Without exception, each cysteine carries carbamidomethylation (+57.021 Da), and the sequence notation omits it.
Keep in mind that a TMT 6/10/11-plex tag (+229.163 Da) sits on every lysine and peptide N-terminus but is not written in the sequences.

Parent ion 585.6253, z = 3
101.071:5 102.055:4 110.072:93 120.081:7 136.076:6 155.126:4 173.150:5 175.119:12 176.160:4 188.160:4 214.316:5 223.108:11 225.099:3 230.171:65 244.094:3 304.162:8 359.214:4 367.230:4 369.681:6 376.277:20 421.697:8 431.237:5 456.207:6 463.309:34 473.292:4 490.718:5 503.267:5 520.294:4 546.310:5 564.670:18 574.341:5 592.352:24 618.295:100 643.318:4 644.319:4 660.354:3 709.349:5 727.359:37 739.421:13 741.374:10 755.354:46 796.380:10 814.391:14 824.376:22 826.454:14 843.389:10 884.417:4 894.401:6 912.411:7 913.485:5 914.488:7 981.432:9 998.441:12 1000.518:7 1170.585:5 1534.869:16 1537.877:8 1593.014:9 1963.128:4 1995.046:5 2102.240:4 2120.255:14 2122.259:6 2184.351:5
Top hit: EGSDHSSSFESK (prob. 99%)
Modifications: only the fixed ones; Elemental formula: C68[13C]8H117N17[15N]2O28; Monoisotopic mass: 1753.8525 Da; Intensity explained: 65%; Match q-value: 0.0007
Ions assigned:
- 102.055: immonium E
- 110.072: immonium H
- 120.081: immonium F
- 225.099: internal HS
- 230.171: tag ion
- 359.214: b1
- 376.277: y1
- 421.697: b6++
- 456.207: b7-H2O++
- 463.309: y2
- 503.267: b3
- 574.341: y3-H2O
- 592.352: y3
- 618.295: b4
- 727.359: a5
- 739.421: y4
- 755.354: b5
- 824.376: b6-H2O
- 826.454: y5
- 913.485: y6
- 998.441: b8-H2O
- 1000.518: y7

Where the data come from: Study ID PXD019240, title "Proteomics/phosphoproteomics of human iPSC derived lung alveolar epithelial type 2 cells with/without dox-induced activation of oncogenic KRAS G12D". Sample origin: Homo sapiens. The sample: strain: iPSC line with NKX2-1 GFP and SFTPC tdTomato reporters; material: iPSC-derived alveolar epithelial type 2 cells; genotype: doxycycline-inducible KRAS G12D in AAVS1; extract: whole proteome; tmt mix: doxycycline vs vehicle. Digestion of the proteins employed trypsin. Acquisition was done on Q Exactive HF-X. These are deconvoluted peaks, so an ion of higher charge, the precursor included, can appear at its 1+ m/z.